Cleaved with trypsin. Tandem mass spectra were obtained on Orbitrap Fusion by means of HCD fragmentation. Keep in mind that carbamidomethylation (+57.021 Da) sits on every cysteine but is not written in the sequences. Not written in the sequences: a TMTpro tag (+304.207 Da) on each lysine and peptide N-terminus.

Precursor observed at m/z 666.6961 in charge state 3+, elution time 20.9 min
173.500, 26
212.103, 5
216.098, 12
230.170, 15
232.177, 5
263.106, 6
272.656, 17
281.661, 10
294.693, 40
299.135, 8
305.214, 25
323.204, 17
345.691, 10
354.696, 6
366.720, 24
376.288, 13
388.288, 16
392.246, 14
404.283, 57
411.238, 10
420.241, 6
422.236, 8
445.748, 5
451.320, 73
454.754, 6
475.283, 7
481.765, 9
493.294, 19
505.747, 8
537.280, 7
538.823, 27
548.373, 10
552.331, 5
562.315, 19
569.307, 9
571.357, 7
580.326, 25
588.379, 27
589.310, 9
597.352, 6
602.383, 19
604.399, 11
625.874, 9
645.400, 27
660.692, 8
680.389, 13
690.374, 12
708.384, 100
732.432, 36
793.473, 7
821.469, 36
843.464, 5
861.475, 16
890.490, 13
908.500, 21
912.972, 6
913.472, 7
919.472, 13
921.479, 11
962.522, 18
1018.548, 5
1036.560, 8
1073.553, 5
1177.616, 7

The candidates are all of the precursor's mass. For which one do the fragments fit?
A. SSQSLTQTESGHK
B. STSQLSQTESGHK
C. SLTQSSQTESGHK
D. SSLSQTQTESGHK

Answer: B, STSQLSQTESGHK.

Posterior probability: 0.99
Assignments: 451.320: y1; 588.379: y2; 294.693: y2²⁺; 645.400: y3; 323.204: y3²⁺; 732.432: y4; 366.720: y4²⁺; 861.475: y5; 962.522: y6; 481.765: y6²⁺; 1177.616: y8; 589.310: y8²⁺; 392.246: b1; 493.294: b2; 580.326: b3; 708.384: b4; 821.469: b5; 908.500: b6; 1036.560: b7; 571.357: y2-NH3; 843.464: y5-H2O; 422.236: y5-H2O²⁺; 1073.553: y7-NH3; 537.280: y7-NH3²⁺; 475.283: b2-H2O; 562.315: b3-H2O; 690.374: b4-H2O; 890.490: b6-H2O; 1018.548: b7-H2O; 552.331: a3; 680.389: a4; 793.473: a5; 660.692: precursor-H2O³⁺; 216.098: int SQ; 305.214: whole tag